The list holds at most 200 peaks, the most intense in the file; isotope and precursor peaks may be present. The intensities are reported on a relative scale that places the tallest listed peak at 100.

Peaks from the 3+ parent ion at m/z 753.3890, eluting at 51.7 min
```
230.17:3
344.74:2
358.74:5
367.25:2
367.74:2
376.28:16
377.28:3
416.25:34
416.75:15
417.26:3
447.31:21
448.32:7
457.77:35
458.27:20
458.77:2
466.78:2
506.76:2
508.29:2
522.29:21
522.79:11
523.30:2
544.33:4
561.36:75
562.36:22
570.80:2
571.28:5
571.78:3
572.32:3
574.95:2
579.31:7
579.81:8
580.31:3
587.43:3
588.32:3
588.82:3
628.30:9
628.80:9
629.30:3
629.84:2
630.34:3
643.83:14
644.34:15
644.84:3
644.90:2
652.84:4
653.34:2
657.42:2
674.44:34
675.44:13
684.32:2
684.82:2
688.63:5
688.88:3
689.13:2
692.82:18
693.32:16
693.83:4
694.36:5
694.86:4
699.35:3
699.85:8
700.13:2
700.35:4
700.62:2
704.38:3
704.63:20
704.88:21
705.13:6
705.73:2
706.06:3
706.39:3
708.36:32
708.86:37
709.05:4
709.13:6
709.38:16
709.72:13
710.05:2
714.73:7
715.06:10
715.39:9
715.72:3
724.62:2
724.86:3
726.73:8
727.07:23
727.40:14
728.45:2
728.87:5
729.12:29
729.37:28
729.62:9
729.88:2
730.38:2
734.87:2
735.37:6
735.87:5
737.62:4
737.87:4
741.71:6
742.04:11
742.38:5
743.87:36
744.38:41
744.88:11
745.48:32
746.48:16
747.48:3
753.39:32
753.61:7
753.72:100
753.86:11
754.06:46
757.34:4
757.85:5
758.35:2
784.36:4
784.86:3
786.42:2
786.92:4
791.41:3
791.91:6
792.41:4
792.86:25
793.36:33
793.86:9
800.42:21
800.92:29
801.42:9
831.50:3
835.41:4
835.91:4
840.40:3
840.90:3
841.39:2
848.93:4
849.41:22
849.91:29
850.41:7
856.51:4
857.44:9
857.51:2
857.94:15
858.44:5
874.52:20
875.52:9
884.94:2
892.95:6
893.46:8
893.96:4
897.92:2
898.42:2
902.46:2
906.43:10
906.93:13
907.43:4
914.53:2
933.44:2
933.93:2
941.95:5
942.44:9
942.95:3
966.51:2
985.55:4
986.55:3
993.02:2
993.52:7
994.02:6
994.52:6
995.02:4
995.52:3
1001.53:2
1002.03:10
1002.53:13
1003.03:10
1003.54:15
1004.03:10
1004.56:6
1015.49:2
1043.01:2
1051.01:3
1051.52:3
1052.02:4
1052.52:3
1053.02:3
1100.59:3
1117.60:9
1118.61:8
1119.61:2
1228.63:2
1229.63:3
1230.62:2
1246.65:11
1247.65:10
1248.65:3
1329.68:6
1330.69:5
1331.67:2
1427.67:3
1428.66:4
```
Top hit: [TMT6plex]-K[TMT6plex]EDT[Phospho]ENEEAINAK[TMT6plex], high
PTMs: a TMT 6/10/11-plex tag on the N-terminus, a TMT 6/10/11-plex tag on K1, phosphorylation on T4 and a TMT 6/10/11-plex tag on K13 | Intensity explained: 62% | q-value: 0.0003 | Species: Plasmodium falciparum | Measured neutral mass: 2257.145 Da
Peak annotations: 230.17 -> cleaved tag, 358.74 -> b2 2+, 376.28 -> y1, 377.28 -> y1 isotope, 416.25 -> b3 2+, 416.75 -> b3 2+ isotope, 417.26 -> b3 2+ 2nd isotope, 447.31 -> y2, 448.32 -> y2 isotope, 457.77 -> b4-H3PO4 2+, 458.27 -> b4-H3PO4 2+ isotope, 458.77 -> b4-H3PO4 2+ 2nd isotope, 506.76 -> b4 2+, 522.29 -> b5-H3PO4 2+, 522.79 -> b5-H3PO4 2+ isotope, 523.30 -> b5-H3PO4 2+ 2nd isotope, 544.33 -> y3-NH3, 561.36 -> y3, 562.36 -> y3 isotope, 571.28 -> b5 2+, 571.78 -> b5 2+ isotope, 579.31 -> b6-H3PO4 2+, 579.81 -> b6-H3PO4 2+ isotope, 580.31 -> b6-H3PO4 2+ 2nd isotope, 587.43 -> b1, 628.30 -> b6 2+, 628.80 -> b6 2+ isotope, 629.30 -> b6 2+ 2nd isotope, 643.83 -> b7-H3PO4 2+, 644.34 -> b7-H3PO4 2+ isotope, 644.84 -> b7-H3PO4 2+ 2nd isotope, 657.42 -> y4-NH3, 674.44 -> y4, 675.44 -> y4 isotope, 684.32 -> b7-NH3 2+, 684.82 -> b7-NH3 2+ isotope, 692.82 -> b7 2+, 693.32 -> b7 2+ isotope, 693.83 -> b7 2+ 2nd isotope, 708.36 -> b8-H3PO4 2+, 708.86 -> b8-H3PO4 2+ isotope, 728.45 -> y5-NH3, 743.87 -> b9-H3PO4 2+, 744.38 -> b9-H3PO4 2+ isotope, 744.88 -> b9-H3PO4 2+ 2nd isotope, 745.48 -> y5, 746.48 -> y5 isotope, 747.48 -> y5 2nd isotope, 753.39 -> parent 3+, 757.34 -> b8 2+, 757.85 -> b8 2+ isotope, 758.35 -> b8 2+ 2nd isotope, 784.36 -> b9-NH3 2+, 784.86 -> b9-NH3 2+ isotope, 792.86 -> b9 2+, 793.36 -> b9 2+ isotope, 793.86 -> b9 2+ 2nd isotope, 800.42 -> b10-H3PO4 2+, 800.92 -> b10-H3PO4 2+ isotope, 801.42 -> b10-H3PO4 2+ 2nd isotope, 831.50 -> b3, 840.40 -> b10-H2O 2+, 840.90 -> b10-NH3 2+, 841.39 -> b10-NH3 2+ isotope, 849.41 -> b10 2+, 849.91 -> b10 2+ isotope, 850.41 -> b10 2+ 2nd isotope, 856.51 -> y6-H2O, 857.44 -> b11-H3PO4 2+, 857.51 -> y6-H2O isotope, 857.94 -> b11-H3PO4 2+ isotope, 858.44 -> b11-H3PO4 2+ 2nd isotope, 874.52 -> y6, 875.52 -> y6 isotope, 892.95 -> b12-H3PO4 2+, 893.46 -> b12-H3PO4 2+ isotope, 893.96 -> b12-H3PO4 2+ 2nd isotope, 897.92 -> b11-NH3 2+, 898.42 -> b11-NH3 2+ isotope, 906.43 -> b11 2+, 906.93 -> b11 2+ isotope, 907.43 -> b11 2+ 2nd isotope, 914.53 -> b4-H3PO4, 933.44 -> b12-NH3 2+, 941.95 -> b12 2+, 942.44 -> b12 2+ isotope, 942.95 -> b12 2+ 2nd isotope, 985.55 -> y7-H2O, 986.55 -> y7-H2O isotope, 1100.59 -> y8-NH3, 1117.60 -> y8, 1118.61 -> y8 isotope, 1119.61 -> y8 2nd isotope, 1228.63 -> y9-H2O, 1229.63 -> y9-NH3, 1230.62 -> y9-NH3 isotope, 1246.65 -> y9, 1247.65 -> y9 isotope, 1248.65 -> y9 2nd isotope, 1329.68 -> y10-H3PO4, 1330.69 -> y10-H3PO4 isotope, 1427.67 -> y10, 1428.66 -> y10 isotope

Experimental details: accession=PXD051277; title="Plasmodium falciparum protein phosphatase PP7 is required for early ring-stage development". Biological source: Plasmodium falciparum 3D7. Conditions of this sample: strain: 3D7 DiCre PP7-HA:loxP; material: schizonts (saponin-lysed parasite pellet); medium: RPMI 1640 with Albumax II in human erythrocytes; extract: SMOAC phosphopeptide enrichment, basic reversed-phase fractionation; tmt channels: vehicle (DMSO) vs rapamycin-induced PP7 disruption, 5 each; fraction: fraction 4. Proteolysis: trypsin. Which instrument and fragmentation? Orbitrap Eclipse and CID.